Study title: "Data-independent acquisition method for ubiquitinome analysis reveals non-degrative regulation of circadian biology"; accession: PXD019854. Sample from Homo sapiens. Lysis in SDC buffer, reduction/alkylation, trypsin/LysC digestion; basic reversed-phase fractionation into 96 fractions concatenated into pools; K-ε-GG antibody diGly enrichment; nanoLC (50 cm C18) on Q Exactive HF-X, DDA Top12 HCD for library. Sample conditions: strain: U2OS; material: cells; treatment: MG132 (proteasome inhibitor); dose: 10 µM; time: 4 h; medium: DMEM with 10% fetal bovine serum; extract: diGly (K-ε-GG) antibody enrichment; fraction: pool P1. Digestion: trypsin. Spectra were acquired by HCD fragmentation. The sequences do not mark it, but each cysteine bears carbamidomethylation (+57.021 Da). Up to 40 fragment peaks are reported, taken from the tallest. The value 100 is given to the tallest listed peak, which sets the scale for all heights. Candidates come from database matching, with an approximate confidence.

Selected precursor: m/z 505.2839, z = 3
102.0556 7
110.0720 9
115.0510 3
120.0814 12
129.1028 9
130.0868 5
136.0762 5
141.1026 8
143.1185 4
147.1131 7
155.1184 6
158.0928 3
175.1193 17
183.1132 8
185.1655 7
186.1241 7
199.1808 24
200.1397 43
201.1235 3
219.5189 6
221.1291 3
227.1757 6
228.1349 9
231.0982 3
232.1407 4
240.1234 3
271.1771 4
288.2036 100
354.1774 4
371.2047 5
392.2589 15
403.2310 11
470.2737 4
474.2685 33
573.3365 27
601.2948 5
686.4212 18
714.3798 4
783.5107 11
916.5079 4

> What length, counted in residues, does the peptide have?
Peptide length = 12 residues.

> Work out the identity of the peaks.
ion	m/z
y1	175.1193
y2	288.2036
y3	403.2310
y4	474.2685
y5	573.3365
y6	686.4212
y8	916.5079
b2	228.1349
b3	470.2737
y1-NH3	158.0928
y2-NH3	271.1771
a2	200.1397
internal TE	231.0982
internal K(+114.04)Q	371.2047
internal K(+114.04)QTE	601.2948
immonium E	102.0556

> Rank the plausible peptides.
  NIK(+114.04)QTELVADLR (prob. 0.99)

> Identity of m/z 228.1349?
mz=228.1349; ion=b2; description=the first 2 residues (NI), charge 1+

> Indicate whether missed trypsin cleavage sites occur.
None.

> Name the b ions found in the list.
b2 and b3.